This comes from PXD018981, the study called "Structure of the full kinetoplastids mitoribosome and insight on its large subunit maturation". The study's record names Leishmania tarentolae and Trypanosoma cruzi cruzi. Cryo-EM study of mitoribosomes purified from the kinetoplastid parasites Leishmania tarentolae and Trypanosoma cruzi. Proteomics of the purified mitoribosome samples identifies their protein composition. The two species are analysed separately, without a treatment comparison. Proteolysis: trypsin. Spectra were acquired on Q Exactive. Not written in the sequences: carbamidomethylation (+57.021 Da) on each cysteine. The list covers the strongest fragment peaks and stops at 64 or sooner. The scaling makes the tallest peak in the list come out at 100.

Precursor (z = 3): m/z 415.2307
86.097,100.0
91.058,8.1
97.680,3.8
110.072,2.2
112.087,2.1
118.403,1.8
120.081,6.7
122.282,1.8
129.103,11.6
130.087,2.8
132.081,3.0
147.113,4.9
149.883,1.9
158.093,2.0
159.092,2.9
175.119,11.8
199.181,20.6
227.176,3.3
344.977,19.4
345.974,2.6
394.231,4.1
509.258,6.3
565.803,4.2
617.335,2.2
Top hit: LLDDTRNIQR 0.90
Chemical formula: C51H90N18O18 | Share of listed intensity explained: 67% | Source protein: Uncharacterized protein (LtaPh_2207100, A0A640KHK3) | Position in protein: 83-92 | Order taken from the database: T5-Q9
Ions assigned:
m/z 175.12: y1
m/z 394.23: y6^2
m/z 509.26: y8^2
m/z 565.80: y9^2
m/z 227.18: b2
m/z 158.09: y1-NH3
m/z 199.18: a2
m/z 86.10: immonium L/I
m/z 112.09: immonium R-NH3